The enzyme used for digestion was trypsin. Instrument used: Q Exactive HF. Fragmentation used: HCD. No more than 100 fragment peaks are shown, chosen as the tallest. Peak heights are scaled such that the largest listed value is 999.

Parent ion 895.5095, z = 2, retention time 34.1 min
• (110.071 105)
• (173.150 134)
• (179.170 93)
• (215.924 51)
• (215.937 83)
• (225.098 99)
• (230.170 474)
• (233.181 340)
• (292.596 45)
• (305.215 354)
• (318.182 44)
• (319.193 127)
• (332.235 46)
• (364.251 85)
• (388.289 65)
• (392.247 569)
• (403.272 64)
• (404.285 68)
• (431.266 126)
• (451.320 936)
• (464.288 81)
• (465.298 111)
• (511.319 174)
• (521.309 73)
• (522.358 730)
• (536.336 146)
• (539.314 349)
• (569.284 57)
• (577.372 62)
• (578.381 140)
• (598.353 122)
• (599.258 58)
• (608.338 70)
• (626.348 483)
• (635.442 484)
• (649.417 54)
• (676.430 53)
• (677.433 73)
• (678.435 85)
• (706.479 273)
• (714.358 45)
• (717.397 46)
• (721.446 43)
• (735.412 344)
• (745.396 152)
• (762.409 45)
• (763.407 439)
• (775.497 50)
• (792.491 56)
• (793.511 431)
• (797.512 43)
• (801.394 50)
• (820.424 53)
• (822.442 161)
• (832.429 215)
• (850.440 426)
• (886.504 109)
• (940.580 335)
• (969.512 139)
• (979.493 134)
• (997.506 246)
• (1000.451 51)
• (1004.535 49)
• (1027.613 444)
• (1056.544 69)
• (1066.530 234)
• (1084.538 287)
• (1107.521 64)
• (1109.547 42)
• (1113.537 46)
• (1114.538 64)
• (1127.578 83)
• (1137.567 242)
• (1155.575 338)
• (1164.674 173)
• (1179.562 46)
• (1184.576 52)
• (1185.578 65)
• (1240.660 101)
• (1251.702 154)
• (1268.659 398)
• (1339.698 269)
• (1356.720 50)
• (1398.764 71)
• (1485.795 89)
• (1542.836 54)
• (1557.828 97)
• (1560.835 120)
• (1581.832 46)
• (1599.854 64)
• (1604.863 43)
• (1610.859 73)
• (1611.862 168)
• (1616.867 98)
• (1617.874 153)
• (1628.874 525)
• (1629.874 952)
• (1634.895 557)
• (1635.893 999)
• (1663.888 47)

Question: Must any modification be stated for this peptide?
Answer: Yes, the peptide carries a TMTpro tag on the N-terminus and a TMTpro tag on K11.

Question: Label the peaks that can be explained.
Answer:
m/z 451.320: y1 +K(+304.21)
m/z 522.358: y2 +A
m/z 635.442: y3 +L
m/z 706.479: y4 +A
m/z 793.511: y5 +S
m/z 940.580: y6 +F
m/z 1027.613: y7 +S
m/z 1164.674: y8 +H
m/z 1251.702: y9 +S
m/z 1398.764: y10 +F
m/z 392.247: b1 +(+304.21)-S
m/z 539.314: b2 +F
m/z 626.348: b3 +S
m/z 763.407: b4 +H
m/z 850.440: b5 +S
m/z 997.506: b6 +F
m/z 1084.538: b7 +S
m/z 1155.575: b8 +A
m/z 1268.659: b9 +L
m/z 1339.698: b10 +A
m/z 775.497: y5-H2O
m/z 521.309: b2-H2O
m/z 608.338: b3-H2O
m/z 745.396: b4-H2O
m/z 832.429: b5-H2O
m/z 979.493: b6-H2O
m/z 1066.530: b7-H2O
m/z 1137.567: b8-H2O
m/z 569.284: b8-H2O++
m/z 364.251: a1
m/z 511.319: a2
m/z 598.353: a3
m/z 735.412: a4
m/z 822.442: a5
m/z 969.512: a6
m/z 1056.544: a7
m/z 1127.578: a8
m/z 1240.660: a9
m/z 886.504: parent-H2O++
m/z 225.098: int(SH)
m/z 110.071: immonium H
m/z 305.215: whole tag

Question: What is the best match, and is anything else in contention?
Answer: (+304.21)-SFSHSFSALAK(+304.21)
Reliability: very high, 99%

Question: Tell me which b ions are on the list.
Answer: b1, b2, b3, b4, b5, b6, b7, b8, b9 and b10.